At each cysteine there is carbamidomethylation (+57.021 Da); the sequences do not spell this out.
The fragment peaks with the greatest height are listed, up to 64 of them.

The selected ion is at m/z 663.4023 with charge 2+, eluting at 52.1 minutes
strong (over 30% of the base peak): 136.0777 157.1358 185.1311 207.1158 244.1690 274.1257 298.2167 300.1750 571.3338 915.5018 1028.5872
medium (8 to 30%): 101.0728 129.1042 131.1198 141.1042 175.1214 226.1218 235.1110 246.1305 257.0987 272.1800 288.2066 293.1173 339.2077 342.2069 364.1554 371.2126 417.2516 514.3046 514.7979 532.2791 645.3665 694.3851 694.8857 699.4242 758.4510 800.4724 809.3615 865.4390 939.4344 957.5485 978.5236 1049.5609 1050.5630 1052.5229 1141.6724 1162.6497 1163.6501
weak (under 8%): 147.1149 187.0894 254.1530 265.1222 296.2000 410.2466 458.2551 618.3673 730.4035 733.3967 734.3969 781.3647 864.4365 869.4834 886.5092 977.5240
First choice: AILLDTKGPEIR
P(correct): 99%
PTMs: none
Chemical formula: C59H104N16O18
Theoretical neutral mass: 1324.7715 Da
Bonds covered: 9 of 11
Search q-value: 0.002
Order not fixed by the main ion series: A1-I2, K7-G8
Explained peaks: 157.1358 = a2+ | 175.1214 = y1+ | 185.1311 = b2+ | 288.2066 = y2+ | 298.2167 = b3+ | 342.2069 = internal LLD | 417.2516 = y3+ | 458.2551 = y8++ | 514.3046 = y4+ | 514.7979 = y9++ | 699.4242 = y6+ | 800.4724 = y7+ | 915.5018 = y8+ | 1028.5872 = y9+ | 1141.6724 = y10+

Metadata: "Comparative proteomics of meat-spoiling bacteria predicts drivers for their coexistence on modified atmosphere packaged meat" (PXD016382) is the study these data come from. The peptides come from proteins digested with trypsin. For these measurements the instrument was Q Exactive HF-X and fragmentation was done by HCD.